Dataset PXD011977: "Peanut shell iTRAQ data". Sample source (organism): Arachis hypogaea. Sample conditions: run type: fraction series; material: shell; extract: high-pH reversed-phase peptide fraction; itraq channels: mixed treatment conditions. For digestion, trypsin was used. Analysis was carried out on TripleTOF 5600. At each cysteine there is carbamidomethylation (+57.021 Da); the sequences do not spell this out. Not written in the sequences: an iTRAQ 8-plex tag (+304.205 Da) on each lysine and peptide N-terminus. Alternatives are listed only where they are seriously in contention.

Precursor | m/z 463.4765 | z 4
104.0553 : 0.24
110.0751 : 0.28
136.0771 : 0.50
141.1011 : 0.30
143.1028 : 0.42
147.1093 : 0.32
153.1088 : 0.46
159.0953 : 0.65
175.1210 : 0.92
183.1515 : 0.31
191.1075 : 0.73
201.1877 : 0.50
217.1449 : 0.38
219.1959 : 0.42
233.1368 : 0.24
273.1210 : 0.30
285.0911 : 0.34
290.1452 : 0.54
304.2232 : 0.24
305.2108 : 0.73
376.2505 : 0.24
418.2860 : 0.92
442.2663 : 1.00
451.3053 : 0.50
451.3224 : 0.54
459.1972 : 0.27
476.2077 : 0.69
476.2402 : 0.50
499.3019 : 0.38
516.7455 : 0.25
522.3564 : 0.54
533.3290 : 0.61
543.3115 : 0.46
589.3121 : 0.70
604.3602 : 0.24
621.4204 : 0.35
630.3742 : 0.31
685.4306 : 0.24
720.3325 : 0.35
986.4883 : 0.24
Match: HTPN(+0.98)YGGVMLWDR
P(correct): 45%
Close rivals: HTPNYGGVMLWDR picked at isotope +1 (5%)
Measured neutral mass: 1849.877 Da
Annotated peaks, taking the likeliest candidate:
y1	175.1210
y2	290.1452
y4	589.3121
b1	442.2663
b2	543.3115
y2-NH3	273.1210
y3-NH3	459.1972
Imm-M	104.0553
Imm-Y	136.0771
intact tag	305.2108